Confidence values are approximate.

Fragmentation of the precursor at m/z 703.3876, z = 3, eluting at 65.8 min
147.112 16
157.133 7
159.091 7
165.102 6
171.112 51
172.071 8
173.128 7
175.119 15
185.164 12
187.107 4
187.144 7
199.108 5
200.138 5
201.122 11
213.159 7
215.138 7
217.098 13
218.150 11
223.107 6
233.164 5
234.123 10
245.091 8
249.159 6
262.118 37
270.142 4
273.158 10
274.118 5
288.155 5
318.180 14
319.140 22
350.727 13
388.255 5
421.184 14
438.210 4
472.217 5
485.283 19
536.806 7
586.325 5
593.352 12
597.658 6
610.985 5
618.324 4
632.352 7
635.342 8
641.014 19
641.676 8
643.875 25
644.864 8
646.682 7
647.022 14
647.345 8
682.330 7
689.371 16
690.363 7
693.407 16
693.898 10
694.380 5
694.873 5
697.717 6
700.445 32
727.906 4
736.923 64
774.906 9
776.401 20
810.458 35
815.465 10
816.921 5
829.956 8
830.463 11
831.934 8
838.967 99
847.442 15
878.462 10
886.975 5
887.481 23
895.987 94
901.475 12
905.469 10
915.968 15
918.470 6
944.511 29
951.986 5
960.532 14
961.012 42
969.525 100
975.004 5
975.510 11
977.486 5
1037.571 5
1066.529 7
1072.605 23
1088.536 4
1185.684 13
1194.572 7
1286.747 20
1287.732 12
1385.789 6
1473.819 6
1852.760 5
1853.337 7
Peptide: GIFNGFSVTLKEDGVRGLAK (prob. 99%)
Mods: none; Formula: C95H154N26O28; Calculated mass: 2107.1426 Da; Precursor error: -0.8 ppm; Matched intensity: 66%; Bonds covered: 15 of 19; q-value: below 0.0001; Protein match: Solute carrier family 25 member 3 (SLC25A3, Q00325); Location: 102-121; Taxon: Homo sapiens
Assignments: y1 = 147.112, y2 = 218.150, y4 = 388.255, y7 = 700.445, y7^2 = 350.727, y8 = 815.465, y9 = 944.511, y10 = 1072.605, y10^2 = 536.806, y11 = 1185.684, y11^2 = 593.352, y12 = 1286.747, y12^2 = 643.875, y13^2 = 693.407, y14^2 = 736.923, y15^2 = 810.458, y16^2 = 838.967, y17^2 = 895.987, y17^3 = 597.658, y18^2 = 969.525, y18^3 = 646.682, b2 = 171.112, b3 = 318.180, b12^2 = 647.345, y2-H2O = 200.138, y2-NH3 = 201.122, y16-H2O^2 = 829.956, y16-NH3^2 = 830.463, y17-H2O^2 = 886.975, y17-NH3^2 = 887.481, y18-NH3^2 = 961.012, b5-NH3 = 472.217, precursor-NH3^3 = 697.717, int. NG = 172.071, int. SV = 187.107, int. TL-CO = 187.144, int. TL = 215.138, int. FN-CO = 234.123, int. FN = 262.118, int. SVT-H2O = 270.142, int. SVT = 288.155, int. FNG = 319.140, y18^3 isotope = 647.022

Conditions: Sample origin: Homo sapiens. Experimental condition: strain: HEK293; material: cell lysate; extract: GFP-Trap affinity pull-down. Enzyme: trypsin. Spectra from Q Exactive HF-X, fragmentation method HCD.